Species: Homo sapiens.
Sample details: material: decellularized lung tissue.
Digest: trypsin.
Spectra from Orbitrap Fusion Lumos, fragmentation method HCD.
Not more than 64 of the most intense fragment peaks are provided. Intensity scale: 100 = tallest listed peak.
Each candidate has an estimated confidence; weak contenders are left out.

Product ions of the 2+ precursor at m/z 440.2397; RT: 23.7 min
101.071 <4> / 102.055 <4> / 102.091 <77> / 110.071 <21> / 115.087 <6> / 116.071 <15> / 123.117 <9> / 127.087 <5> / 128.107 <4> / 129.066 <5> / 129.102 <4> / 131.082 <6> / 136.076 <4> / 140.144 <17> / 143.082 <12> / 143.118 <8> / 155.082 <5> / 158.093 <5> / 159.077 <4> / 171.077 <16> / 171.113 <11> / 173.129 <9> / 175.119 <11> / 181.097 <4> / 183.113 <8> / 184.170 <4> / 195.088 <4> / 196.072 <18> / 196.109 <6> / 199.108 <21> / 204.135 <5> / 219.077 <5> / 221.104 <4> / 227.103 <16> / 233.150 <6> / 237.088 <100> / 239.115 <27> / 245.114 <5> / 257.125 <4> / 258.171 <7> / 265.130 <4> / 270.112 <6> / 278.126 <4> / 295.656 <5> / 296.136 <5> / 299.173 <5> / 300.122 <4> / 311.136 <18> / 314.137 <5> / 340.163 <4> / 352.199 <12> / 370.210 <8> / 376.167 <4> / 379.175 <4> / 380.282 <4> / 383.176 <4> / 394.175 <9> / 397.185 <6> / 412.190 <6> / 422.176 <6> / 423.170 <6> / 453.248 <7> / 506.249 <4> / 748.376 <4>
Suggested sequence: LSAHTHTL
Conf.: 0.30
Also possible: none found
Observed mass: 878.465 Da
Annotated peaks: immonium H (110.071), a2 (173.129), b2-H2O (183.113), b4-H2O++ (196.109), y2 (233.150), y5-H2O++ (295.656), y3-H2O (352.199), y3 (370.210), y4-H2O (453.248), b7 (748.376)